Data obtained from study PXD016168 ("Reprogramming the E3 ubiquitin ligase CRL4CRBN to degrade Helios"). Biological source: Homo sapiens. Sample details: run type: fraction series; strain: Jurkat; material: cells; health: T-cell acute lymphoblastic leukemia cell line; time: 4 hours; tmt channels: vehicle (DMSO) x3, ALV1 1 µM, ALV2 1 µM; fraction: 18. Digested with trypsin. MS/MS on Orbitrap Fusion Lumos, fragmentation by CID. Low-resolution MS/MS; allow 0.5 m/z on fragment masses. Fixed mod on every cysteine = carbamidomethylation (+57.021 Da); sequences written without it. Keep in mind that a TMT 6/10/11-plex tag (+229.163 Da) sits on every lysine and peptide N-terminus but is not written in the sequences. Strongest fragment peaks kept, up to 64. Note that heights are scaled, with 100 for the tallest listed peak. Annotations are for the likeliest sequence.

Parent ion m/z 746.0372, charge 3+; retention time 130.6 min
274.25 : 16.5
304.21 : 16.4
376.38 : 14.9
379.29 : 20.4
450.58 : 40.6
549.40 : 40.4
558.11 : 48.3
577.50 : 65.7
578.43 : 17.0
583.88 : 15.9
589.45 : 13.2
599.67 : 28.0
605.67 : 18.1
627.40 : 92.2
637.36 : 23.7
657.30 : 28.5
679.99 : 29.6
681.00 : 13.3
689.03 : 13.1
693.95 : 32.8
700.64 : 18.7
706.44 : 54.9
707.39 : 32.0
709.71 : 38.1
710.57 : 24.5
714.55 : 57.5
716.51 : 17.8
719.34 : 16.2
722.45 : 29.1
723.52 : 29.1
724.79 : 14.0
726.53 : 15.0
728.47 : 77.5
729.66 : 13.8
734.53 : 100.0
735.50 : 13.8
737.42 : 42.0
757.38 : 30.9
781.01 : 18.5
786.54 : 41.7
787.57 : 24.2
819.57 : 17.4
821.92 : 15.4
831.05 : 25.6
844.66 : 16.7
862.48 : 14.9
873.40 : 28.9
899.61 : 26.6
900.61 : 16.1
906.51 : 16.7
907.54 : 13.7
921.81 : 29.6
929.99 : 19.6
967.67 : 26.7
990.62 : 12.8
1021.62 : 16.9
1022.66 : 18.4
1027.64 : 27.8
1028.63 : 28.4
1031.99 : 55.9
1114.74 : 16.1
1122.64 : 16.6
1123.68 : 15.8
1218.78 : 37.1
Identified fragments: 304.21 (y2) | 577.50 (y4) | 706.44 (y5) | 819.57 (y6) | 906.51 (y7) | 1021.62 (y8) | 1122.64 (y9) | 605.67 (y10^2) | 786.54 (b5) | 899.61 (b6) | 1027.64 (b7) | 1114.74 (b8) | 558.11 (b8^2) | 709.71 (b11^2) | 1031.99 (b16^2) | 700.64 (b11-H2O^2) | 1022.66 (b16-H2O^2) | 578.43 (y4 13C) | 707.39 (y5 13C) | 787.57 (b5 13C) | 900.61 (b6 13C)
Proposed sequence: ANLEELQSTDSLECLER, high, 99%
PTMs: only the fixed ones; Elemental formula: C89[13C]4H155N24[15N]O36S; Theoretical neutral mass: 2235.0892 Da; Precursor error: +0.3 ppm; Share of listed intensity explained: 33%; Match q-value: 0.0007; Species: Homo sapiens; Neutral mass: 2235.090 Da; Specificity: one end was not made by the enzyme; Residues the ladder does not order: A1-E5, C14-L15